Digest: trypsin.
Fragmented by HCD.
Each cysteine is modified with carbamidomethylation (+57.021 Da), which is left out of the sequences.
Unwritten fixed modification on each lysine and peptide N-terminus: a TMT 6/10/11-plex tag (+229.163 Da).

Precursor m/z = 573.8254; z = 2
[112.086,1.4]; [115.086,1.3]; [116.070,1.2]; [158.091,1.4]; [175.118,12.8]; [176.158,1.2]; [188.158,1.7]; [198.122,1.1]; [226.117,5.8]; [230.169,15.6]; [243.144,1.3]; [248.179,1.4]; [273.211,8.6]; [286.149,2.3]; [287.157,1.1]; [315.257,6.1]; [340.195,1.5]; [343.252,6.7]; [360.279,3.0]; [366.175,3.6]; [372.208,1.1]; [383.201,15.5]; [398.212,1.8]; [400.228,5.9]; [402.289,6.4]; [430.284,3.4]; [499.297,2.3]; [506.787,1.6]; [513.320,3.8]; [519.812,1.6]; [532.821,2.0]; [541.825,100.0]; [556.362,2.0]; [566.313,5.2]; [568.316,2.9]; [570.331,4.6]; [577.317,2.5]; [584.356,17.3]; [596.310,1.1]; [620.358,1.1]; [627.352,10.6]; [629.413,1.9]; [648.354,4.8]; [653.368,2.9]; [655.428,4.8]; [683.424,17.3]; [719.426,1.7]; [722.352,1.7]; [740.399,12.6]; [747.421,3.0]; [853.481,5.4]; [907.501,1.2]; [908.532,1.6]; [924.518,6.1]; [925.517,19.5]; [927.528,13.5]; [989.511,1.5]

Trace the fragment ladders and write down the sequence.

The precursor appears at m/z 573.8254 with charge 2+; its neutral mass is 1145.636 Da.

y-ion series, C-terminus onward, starting at 19.018 (water plus a proton):
y1 175.118: +156.100 = R
y3 400.228: +225.110 = possibly P + Q (order not shown)
y4 499.297: +99.069 = V
y5 570.331: +71.034 = A
MH+ exceeds the last y ion by 576.31, corresponding to a stretch of undetermined residues

b ions: N-terminus first, starting mass one proton (1.007):
b1 343.252: +342.245 = L/I with the terminal +229.16
b2 430.284: +87.032 = S
b3 577.317: +147.033 = M(+15.99)
b4 648.354: +71.037 = A
b5 747.421: +99.067 = V
Delta (MH+ - H2O - last b): 381.21 = a stretch of undetermined residues

Partial sequence: LSM(+15.99)AV[gap 225.110]R. Each L may be isoleucine.

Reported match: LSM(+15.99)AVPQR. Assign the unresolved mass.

Gap 225.110 -> PQ (225.111)
Whole peptide: calculated 1145.643 Da, measured 1145.636.

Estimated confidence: high
Assignments: 175.118 y1+; 400.228 y3+; 499.297 y4+; 570.331 y5+; 343.252 b1+; 430.284 b2+; 577.317 b3+; 648.354 b4+; 747.421 b5+; 158.091 y1-NH3+; 286.149 y2-NH3+; 383.201 y3-NH3+; 653.368 y6-CH4SO+; 740.399 y7-CH4SO+; 513.320 b3-CH4SO+; 584.356 b4-CH4SO+; 683.424 b5-CH4SO+; 908.532 b7-CH4SO+; 315.257 a1+; 402.289 a2+; 620.358 a4+; 719.426 a5+; 541.825 precursor-CH4SO++; 112.086 Imm-R-NH3; 230.169 tag ion